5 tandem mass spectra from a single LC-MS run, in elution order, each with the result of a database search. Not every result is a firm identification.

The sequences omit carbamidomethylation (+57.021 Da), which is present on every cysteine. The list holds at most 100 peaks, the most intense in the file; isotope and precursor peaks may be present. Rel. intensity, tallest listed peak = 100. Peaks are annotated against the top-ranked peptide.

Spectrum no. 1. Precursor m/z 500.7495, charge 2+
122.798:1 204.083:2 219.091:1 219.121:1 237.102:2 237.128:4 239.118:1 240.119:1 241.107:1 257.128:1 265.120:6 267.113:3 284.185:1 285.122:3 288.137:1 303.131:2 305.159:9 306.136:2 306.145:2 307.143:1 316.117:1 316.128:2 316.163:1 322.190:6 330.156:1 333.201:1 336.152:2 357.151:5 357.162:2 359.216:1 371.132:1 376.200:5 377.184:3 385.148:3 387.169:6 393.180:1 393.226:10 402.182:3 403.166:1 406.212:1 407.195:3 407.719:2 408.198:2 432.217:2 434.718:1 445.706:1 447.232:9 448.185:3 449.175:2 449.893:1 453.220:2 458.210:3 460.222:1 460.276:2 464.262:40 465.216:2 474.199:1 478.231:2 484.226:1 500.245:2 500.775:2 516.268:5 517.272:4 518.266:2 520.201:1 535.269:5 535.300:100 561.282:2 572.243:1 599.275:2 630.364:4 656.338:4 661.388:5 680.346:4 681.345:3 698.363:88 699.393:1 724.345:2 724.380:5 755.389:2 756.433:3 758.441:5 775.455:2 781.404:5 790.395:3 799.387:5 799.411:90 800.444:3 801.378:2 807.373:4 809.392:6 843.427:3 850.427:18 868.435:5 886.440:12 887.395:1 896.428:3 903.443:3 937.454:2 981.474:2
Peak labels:
* 322.190 = y2+
* 393.226 = y3+
* 464.262 = y4+
* 535.300 = y5+
* 698.363 = y6+
* 303.131 = b4+
* 305.159 = y2-NH3+
* 376.200 = y3-NH3+
* 447.232 = y4-NH3+
* 285.122 = b4-H2O+
* 448.185 = b5-H2O+
* 306.145 = int YAA
* 377.184 = int YAAA
* 393.180 = int SYAA
Putative peptide: AGSSYAAAFR (prob. 90%)
Precursor mass error: +7.0 ppm; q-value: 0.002

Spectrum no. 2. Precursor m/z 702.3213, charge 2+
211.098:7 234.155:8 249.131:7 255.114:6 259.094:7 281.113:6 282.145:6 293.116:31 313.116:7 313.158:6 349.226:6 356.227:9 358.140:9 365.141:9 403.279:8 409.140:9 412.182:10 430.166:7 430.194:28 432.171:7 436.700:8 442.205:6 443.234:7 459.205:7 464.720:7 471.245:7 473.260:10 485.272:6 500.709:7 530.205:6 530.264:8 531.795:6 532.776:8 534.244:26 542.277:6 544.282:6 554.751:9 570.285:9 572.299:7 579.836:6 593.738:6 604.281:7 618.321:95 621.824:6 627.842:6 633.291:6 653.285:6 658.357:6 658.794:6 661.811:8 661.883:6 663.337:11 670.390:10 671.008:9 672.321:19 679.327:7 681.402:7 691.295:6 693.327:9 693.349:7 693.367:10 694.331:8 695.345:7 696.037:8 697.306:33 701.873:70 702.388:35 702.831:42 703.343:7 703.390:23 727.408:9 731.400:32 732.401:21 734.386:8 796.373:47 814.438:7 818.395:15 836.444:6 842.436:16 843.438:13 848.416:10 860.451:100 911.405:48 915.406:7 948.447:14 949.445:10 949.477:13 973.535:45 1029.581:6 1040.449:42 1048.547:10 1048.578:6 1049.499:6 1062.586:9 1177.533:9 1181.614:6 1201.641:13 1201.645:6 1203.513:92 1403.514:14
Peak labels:
* 534.244 = y4+
* 697.306 = y5+
* 796.373 = y6+
* 911.405 = y7+
* 1040.449 = y8+
* 1203.513 = y9+
Putative peptide: SLYEDVYEEEK (prob. 98%)
Precursor mass error: +10.0 ppm; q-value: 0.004

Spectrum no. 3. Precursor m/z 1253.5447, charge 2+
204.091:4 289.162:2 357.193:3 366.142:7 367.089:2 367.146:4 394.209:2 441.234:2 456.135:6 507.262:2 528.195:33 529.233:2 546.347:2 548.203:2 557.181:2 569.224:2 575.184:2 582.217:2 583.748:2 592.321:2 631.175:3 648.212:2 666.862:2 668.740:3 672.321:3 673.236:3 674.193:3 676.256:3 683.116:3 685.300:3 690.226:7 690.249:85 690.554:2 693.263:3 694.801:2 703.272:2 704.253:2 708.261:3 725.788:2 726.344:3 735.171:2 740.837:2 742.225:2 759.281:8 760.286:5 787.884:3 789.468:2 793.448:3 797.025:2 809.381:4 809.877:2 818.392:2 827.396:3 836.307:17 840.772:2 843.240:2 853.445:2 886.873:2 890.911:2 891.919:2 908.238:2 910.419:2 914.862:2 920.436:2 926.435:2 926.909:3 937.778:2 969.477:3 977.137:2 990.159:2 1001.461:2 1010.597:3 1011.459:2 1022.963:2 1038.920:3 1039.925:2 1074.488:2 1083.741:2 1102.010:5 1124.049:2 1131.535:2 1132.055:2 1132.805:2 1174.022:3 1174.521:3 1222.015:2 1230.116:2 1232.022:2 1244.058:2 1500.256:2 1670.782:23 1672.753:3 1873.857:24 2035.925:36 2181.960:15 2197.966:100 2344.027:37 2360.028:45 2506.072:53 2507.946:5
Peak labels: none made
Putative peptide: unidentified

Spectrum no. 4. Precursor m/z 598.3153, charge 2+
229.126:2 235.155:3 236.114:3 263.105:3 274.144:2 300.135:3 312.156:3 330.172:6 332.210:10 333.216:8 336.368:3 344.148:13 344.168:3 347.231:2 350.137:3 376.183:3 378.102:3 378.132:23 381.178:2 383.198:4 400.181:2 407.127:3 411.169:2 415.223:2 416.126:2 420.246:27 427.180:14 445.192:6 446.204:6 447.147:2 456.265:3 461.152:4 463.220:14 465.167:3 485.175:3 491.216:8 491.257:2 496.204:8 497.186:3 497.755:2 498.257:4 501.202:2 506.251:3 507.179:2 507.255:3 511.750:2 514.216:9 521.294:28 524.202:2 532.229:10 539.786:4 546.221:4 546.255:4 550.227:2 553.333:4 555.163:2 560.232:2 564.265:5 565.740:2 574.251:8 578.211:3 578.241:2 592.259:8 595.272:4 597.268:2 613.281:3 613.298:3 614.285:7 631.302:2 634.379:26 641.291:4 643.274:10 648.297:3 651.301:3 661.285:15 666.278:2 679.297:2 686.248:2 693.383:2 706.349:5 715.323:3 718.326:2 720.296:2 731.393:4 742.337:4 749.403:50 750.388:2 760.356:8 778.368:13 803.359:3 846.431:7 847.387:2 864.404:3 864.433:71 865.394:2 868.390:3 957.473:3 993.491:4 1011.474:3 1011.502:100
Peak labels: none made
Putative peptide: unknown

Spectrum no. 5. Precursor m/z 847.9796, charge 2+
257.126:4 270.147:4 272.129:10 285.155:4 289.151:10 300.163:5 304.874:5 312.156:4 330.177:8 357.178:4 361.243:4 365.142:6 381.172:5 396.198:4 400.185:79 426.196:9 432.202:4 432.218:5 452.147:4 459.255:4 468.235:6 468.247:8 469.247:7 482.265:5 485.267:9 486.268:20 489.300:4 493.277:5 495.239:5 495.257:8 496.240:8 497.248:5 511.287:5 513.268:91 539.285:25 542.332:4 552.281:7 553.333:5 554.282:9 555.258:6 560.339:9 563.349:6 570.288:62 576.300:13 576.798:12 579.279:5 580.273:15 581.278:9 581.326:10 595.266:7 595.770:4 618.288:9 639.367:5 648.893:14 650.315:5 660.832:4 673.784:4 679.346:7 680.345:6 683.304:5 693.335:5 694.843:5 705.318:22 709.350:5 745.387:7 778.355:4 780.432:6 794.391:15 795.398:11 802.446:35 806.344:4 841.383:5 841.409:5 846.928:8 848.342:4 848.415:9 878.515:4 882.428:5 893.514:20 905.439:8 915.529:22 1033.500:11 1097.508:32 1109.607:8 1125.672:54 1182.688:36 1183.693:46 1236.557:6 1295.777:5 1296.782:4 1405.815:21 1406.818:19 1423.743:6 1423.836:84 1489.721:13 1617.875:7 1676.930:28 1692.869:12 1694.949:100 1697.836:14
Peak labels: none made
Putative peptide: none found

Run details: The protease here was trypsin. These spectra were measured on timsTOF Pro.